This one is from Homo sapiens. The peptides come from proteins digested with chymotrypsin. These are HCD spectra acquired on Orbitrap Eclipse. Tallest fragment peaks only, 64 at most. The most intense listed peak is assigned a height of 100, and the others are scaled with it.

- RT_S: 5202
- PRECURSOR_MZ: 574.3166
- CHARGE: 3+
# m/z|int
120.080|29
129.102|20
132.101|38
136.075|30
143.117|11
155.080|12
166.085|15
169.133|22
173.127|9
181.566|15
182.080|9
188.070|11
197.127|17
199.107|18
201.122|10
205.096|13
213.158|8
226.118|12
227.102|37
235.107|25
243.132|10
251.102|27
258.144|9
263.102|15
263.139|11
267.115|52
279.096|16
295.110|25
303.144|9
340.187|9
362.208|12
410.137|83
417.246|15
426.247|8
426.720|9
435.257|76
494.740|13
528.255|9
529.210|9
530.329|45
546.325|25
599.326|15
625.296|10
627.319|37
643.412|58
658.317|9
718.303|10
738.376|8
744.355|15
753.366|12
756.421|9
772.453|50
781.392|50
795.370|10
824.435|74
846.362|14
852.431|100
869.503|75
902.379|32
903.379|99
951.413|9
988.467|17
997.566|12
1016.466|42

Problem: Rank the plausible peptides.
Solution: NGERAVPGAPELLERL
Probability correct: 99%

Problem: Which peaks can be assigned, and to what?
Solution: 132.101 (y(1)), 226.118 (PGA internal), 340.187 (PEL internal), 417.246 (y(3)), 426.247 (y(7)-18(2+)), 426.720 (b(9)(2+)), 435.257 (y(7)(2+)), 528.255 (b(5)), 530.329 (y(4)), 599.326 (a(6)), 627.319 (b(6)), 643.412 (y(5)), 772.453 (y(6)), 781.392 (b(8)), 824.435 (a(9)), 852.431 (b(9)), 869.503 (y(7)), 997.566 (y(9))

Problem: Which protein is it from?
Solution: Chronophin (PDXP, Q96GD0), residues 32 to 47.

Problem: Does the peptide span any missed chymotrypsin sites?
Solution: Missed after L12 and L13; count 2.